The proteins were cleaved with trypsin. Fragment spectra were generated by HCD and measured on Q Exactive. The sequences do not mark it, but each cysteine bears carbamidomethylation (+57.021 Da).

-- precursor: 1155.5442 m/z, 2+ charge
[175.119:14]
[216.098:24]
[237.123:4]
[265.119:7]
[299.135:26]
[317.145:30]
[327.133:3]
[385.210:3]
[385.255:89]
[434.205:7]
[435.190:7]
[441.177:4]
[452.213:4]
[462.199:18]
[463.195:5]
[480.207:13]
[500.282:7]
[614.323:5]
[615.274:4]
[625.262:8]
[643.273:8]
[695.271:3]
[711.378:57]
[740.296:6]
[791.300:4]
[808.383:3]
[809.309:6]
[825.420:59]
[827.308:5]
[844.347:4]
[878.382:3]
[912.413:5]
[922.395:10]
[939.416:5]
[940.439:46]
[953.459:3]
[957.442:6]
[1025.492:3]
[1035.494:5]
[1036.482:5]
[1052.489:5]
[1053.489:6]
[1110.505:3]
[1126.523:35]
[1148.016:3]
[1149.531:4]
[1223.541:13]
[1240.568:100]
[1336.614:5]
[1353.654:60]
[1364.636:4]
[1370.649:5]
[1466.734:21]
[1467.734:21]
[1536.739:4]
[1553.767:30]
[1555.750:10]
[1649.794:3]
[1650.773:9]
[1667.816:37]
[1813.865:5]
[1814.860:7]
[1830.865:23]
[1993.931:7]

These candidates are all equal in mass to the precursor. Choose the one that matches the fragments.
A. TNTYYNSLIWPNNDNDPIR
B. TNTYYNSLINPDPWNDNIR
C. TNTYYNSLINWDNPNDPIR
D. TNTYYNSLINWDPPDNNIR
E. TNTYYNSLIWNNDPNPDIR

It is C, TNTYYNSLINWDNPNDPIR. The b and y ions that match come to 17 for A, 15 for B, 22 for C, 18 for D and 19 for E.

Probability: 99%
Labelled peaks: y_1 at 175.12; y_3 at 385.26; y_4 at 500.28; y_5 at 614.32; y_6 at 711.38; y_7 at 825.42; y_8 at 940.44; y_9 at 1126.52; y_10 at 1240.57; y_11 at 1353.65; y_12 at 1466.73; y_13 at 1553.77; y_14 at 1667.82; y_15 at 1830.87; y_16 at 1993.93; b_2 at 216.10; b_3 at 317.15; b_4 at 480.21; b_5 at 643.27; b_7 at 844.35; b_8 at 957.44; b_11 at 1370.65; y_7-NH3 at 808.38; y_10-NH3 at 1223.54; y_11-NH3 at 1336.61; y_13-NH3 at 1536.74; y_14-H2O at 1649.79; y_14-NH3 at 1650.77; y_15-NH3 at 1813.87; b_3-H2O at 299.14; b_4-H2O at 462.20; b_5-H2O at 625.26; b_6-NH3 at 740.30; b_8-H2O at 939.42; b_9-H2O at 1052.49; b_9-NH3 at 1053.49; a_4 at 452.21; a_5 at 615.27; int(TY-CO) at 237.12; int(TY) at 265.12; int(YY) at 327.13; int(YYN) at 441.18; y_12 13C at 1467.73; y_15-NH3 13C at 1814.86